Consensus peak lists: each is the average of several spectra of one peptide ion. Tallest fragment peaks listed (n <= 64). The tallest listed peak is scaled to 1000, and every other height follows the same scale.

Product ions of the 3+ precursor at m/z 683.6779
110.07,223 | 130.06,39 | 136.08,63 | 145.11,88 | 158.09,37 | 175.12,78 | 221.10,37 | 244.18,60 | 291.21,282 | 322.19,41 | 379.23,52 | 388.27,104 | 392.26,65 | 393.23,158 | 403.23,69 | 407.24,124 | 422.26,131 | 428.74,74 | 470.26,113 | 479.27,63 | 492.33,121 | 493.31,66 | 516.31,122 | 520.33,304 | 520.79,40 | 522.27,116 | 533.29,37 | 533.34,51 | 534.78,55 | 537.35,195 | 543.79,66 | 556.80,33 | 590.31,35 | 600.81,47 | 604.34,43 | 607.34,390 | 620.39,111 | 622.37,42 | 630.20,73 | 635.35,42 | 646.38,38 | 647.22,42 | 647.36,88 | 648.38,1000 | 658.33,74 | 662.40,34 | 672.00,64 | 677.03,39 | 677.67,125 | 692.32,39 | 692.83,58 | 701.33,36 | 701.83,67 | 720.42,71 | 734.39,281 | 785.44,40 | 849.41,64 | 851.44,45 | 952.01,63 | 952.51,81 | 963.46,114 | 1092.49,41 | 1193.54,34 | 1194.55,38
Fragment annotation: 175.12 y1, 403.23 y3, 516.31 y4, 647.36 y5, 734.39 y6, 849.41 y7, 963.46 y8, 1092.49 y9, 1193.54 y10, 701.33 y12 2+, 244.18 b1, 407.24 b2, 520.33 b3, 648.38 b4, 785.44 b5, 393.23 b5 2+, 428.74 b6 2+, 479.27 b7 2+, 543.79 b8 2+, 600.81 b9 2+, 658.33 b10 2+, 701.83 b11 2+, 158.09 y1-NH3, 692.32 y12-H2O 2+, 470.26 b7-H2O 2+, 534.78 b8-H2O 2+, 692.83 b11-H2O 2+, 492.33 a3, 620.39 a4, 677.67 prec-H2O 3+, 110.07 imm(H), 136.08 imm(Y), 145.11 whole tag, 1194.55 y10 iso1
Candidate: (+144.10)-VYLQHATENDSMILDR
Match confidence: 99%
Lower-ranked matches: n/a
Modifications: an iTRAQ 4-plex tag on the N-terminus
Molecular formula: C85[13C]3H141N24[15N]O29S
Order taken from the database: L14-D15

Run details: Taxonomy: Plasmodium falciparum. Precursor fragmentation: HCD.